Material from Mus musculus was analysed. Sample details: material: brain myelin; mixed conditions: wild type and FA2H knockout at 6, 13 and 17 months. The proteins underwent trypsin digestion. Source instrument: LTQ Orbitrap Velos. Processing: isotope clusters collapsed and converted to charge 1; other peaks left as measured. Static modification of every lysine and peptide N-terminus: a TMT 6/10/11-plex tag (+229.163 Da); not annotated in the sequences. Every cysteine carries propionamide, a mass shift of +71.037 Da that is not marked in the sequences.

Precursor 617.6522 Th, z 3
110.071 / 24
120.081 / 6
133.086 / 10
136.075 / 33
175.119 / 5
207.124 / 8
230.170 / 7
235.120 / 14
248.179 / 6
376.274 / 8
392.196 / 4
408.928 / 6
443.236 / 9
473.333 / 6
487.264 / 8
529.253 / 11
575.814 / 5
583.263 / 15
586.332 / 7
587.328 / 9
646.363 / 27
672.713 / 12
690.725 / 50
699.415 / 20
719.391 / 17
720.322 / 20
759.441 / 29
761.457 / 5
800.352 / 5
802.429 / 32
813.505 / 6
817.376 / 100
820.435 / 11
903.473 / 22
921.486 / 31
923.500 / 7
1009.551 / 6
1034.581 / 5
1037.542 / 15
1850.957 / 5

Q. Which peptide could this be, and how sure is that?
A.
- FLNDTTLPHSCFR, high

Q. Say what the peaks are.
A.
immonium H 110.071
immonium F 120.081
y1 175.119
internal-PH-CO 207.124
tag ion 230.170
internal-PH 235.120
y4 583.263
b4 719.391
y5 720.322
y6-NH3 800.352
b5-H2O 802.429
y6 817.376
b5 820.435
b6-H2O 903.473
b6 921.486
b7 1034.581

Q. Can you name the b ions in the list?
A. b4, b5, b6 and b7.

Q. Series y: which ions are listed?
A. y1, y4, y5 and y6.

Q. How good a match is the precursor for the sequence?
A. The calculated m/z equals 617.6522; accordingly, the error equals 0.0 ppm.